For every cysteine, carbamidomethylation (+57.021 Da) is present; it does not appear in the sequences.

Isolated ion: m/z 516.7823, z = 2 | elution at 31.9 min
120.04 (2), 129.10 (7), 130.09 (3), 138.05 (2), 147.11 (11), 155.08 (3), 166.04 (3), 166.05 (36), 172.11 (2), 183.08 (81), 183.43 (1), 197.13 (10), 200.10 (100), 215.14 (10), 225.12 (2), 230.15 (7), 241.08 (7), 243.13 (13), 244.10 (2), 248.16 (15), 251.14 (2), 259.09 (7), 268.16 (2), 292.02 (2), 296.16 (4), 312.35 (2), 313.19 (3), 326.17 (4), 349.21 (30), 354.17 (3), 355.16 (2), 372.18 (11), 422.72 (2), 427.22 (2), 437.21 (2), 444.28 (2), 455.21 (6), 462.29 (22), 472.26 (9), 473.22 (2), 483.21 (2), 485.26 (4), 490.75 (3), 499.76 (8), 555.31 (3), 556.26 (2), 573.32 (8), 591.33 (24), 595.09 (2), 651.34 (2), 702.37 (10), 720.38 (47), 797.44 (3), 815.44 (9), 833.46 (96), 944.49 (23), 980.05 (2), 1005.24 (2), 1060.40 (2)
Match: AQLEQ[+0.9840]LTTK
Probability: 0.99
Modified residues: deamidation on Q5
Precursor mass error: +0.2 ppm
Matched intensity: 84%
Bond coverage: 7 of 8
Protein: Retinaldehyde-binding protein 1 (RLBP1, P12271)
Position in protein: 20-28
Ion assignments: y1 = 147.11; y2 = 248.16; y3 = 349.21; y4 = 462.29; y5 = 591.33; y6 = 720.38; y7 = 833.46; b2 = 200.10; b3 = 313.19; y1-H2O = 129.10; y1-NH3 = 130.09; y2-H2O = 230.15; y4-H2O = 444.28; y5-H2O = 573.32; y6-H2O = 702.37; y7-H2O = 815.44; y8-NH3 = 944.49; y8-H2O++ = 472.26; b2-NH3 = 183.08; b3-NH3 = 296.16; a2 = 172.11; internal LT-H2O = 197.13; internal LT = 215.14; internal LE-H2O = 225.12; internal EQ[+0.9840]-H2O = 241.08; internal LE = 243.13; internal EQ[+0.9840] = 259.09; internal LEQ[+0.9840]-H2O = 354.17; internal LEQ[+0.9840] = 372.18; internal EQ[+0.9840]LT = 473.22

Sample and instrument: This one is from Homo sapiens. Protein digestion was performed with trypsin. Fragment ions were generated by HCD.